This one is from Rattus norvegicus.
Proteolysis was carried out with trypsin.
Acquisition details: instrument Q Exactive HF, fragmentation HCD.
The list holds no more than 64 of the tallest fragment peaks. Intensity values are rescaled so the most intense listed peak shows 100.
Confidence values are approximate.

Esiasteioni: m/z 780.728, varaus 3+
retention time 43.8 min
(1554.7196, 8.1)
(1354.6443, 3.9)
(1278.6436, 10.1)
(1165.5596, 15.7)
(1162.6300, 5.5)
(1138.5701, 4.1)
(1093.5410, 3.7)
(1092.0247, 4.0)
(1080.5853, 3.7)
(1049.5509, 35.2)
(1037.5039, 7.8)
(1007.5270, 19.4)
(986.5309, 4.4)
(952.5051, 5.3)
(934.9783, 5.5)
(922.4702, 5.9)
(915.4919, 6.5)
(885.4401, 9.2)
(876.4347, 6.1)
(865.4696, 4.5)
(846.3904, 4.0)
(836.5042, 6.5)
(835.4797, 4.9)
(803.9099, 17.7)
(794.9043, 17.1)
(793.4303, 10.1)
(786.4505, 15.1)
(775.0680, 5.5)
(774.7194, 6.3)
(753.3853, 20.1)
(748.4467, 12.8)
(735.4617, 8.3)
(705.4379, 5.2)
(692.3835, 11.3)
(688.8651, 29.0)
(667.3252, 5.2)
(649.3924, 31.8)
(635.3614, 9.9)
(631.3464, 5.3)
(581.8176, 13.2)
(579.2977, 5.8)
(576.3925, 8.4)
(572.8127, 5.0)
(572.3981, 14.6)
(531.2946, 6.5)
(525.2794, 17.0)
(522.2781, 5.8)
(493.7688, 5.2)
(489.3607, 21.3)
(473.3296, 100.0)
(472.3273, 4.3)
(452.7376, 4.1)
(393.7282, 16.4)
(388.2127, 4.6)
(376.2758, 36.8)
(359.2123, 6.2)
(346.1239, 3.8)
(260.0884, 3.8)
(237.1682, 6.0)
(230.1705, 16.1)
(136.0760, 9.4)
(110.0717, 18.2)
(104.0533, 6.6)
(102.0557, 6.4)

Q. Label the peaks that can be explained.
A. 376.28: y1 +K[TMT6plex], 489.36: y2 +L, 649.39: y3 +C[Carbamidomethyl], 786.45: y4 +H, 393.73: y4(2+), 915.49: y5 +E, 986.53: y6 +A, 493.77: y6(2+), 667.33: y9(2+) +MSE, 359.21: b1 +[TMT6plex]-E, 522.28: b2 +Y, 635.36: b3 +L, 748.45: b4 +L, 835.48: b5 +S, 1007.53: b7 +GD, 1138.57: b8 +M, 1354.64: b10 +SE, 1554.72: b12 +AE, 846.39: b13(2+) +H, 774.72: p-H2O(3+), 260.09: int(SGD), 102.06: Imm-E, 104.05: Imm-M, 110.07: Imm-H, 136.08: Imm-Y, 230.17: cleaved tag

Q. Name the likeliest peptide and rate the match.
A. {"[TMT6plex]-EYLLSGDMSEAEHC[Carbamidomethyl]LK[TMT6plex]": "secure"}